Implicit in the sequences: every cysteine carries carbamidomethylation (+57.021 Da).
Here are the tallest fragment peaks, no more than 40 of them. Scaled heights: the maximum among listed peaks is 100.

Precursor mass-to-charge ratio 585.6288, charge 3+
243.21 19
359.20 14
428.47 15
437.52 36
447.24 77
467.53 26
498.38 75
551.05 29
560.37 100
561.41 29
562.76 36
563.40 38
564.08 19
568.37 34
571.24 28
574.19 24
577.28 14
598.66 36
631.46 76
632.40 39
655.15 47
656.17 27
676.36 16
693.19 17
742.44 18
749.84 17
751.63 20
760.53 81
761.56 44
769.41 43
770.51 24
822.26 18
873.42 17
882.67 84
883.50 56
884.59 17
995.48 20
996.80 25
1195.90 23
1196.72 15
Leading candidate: MMTEYLLLEAIDQGK
Confidence: 0.99
Lower-ranked matches: none
Modified residues: none
Precursor mass error: +0.9 ppm
Bond coverage: 6 of 14
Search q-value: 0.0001
Taxon: Bacillus subtilis
Assignments:
447.24  y4
560.37  y5
631.46  y6
760.53  y7
873.42  y8
437.52  y8++
769.41  b6
882.67  b7
995.48  b8
498.38  b8++
562.76  b9++
1195.90  b10
598.66  b10++
655.15  b11++
742.44  y7-H2O
428.47  y8-H2O++
561.41  y5 iso1
632.40  y6 iso1
761.56  y7 iso1
770.51  b6 iso1
883.50  b7 iso1
1196.72  b10 iso1

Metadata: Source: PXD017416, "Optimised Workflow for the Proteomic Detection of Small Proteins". Taxon: Bacillus subtilis subsp. subtilis str. 168. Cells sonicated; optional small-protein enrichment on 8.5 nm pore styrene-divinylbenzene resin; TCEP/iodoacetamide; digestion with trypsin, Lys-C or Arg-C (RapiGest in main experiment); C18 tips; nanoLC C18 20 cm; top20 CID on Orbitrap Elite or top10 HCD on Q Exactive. The sample: strain: 168 trp+; material: cells; extract: trypsin digest; method: LTQ Orbitrap Elite, CID. Enzyme: trypsin. Peptides were fragmented with CID. Fragment m/z values are accurate only to about 0.5.